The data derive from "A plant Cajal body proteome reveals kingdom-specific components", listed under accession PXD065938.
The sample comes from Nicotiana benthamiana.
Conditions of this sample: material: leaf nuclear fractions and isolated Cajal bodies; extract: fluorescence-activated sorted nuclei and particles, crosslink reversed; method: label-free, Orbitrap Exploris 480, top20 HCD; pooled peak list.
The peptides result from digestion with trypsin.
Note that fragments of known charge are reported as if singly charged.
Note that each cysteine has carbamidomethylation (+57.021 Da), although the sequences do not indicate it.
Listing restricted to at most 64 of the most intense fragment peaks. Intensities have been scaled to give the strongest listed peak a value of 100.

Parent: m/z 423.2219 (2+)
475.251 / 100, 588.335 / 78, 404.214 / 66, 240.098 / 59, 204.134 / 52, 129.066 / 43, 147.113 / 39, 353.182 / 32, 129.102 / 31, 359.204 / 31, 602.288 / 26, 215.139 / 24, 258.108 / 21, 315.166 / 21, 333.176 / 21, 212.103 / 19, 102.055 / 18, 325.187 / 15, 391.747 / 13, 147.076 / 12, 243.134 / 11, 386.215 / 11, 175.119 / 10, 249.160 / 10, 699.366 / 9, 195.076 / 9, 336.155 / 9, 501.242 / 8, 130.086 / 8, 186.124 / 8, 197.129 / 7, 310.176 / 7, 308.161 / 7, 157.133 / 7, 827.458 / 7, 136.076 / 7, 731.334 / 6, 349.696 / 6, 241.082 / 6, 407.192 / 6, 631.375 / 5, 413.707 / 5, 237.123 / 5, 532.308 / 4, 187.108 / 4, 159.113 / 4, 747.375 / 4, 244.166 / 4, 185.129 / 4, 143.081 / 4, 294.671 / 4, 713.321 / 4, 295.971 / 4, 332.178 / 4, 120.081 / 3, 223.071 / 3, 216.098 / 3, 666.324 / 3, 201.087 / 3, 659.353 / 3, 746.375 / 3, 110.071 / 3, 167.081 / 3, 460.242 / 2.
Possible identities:
  EQLAAEGK [firm]
PTMs: none | Monoisotopic mass: 844.4290 Da | Mass error: +0.2 ppm | Neutral mass: 844.429 Da
Labelled peaks:
| m/z | ion |
|---|---|
| 147.113 | y1 |
| 204.134 | y2 |
| 333.176 | y3 |
| 404.214 | y4 |
| 475.251 | y5 |
| 588.335 | y6 |
| 294.671 | y6^2 |
| 258.108 | b2 |
| 129.102 | y1-H2O |
| 130.086 | y1-NH3 |
| 186.124 | y2-H2O |
| 187.108 | y2-NH3 |
| 315.166 | y3-H2O |
| 699.366 | y7-NH3 |
| 349.696 | y7-H2O^2 |
| 240.098 | b2-H2O |
| 241.082 | b2-NH3 |
| 353.182 | b3-H2O |
| 102.055 | a1 |
| 143.081 | int AA |
| 157.133 | int LA-CO |
| 185.129 | int LA |
| 201.087 | int AE |